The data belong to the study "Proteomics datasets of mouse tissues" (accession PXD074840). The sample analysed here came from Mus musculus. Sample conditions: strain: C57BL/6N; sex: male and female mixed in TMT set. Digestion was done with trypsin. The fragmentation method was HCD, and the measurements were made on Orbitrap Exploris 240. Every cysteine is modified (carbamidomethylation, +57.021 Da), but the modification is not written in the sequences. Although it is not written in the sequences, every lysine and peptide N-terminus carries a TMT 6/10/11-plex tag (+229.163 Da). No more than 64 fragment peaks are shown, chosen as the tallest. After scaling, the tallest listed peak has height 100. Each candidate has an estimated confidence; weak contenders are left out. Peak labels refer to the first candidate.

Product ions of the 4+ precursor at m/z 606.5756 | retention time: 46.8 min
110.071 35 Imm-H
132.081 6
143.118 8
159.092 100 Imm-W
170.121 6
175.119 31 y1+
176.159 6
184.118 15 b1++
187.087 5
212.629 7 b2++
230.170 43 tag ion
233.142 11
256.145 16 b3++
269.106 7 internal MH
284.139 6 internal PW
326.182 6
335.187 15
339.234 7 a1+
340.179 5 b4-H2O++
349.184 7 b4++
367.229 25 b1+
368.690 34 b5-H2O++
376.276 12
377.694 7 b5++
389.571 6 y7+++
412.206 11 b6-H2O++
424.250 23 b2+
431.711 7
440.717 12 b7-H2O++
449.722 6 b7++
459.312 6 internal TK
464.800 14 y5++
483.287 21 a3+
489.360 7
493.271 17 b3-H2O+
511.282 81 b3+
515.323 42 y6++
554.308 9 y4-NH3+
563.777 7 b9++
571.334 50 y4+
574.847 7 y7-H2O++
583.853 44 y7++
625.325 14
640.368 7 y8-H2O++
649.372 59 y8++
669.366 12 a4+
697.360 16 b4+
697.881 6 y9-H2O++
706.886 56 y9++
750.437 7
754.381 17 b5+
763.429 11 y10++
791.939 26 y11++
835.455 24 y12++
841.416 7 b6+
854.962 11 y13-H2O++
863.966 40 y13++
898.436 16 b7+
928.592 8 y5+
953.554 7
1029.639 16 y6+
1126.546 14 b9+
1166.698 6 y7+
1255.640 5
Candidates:
  HGSWGSGLDMHTKPWIR, 0.99
Calculated monoisotopic mass: 2422.2734 Da | Error: -0.0 ppm | Protein: Betaine--homocysteine S-methyltransferase 1 (Bhmt, O35490) | Protein's organism: Mus musculus | Order not shown by the fragments: P14-I16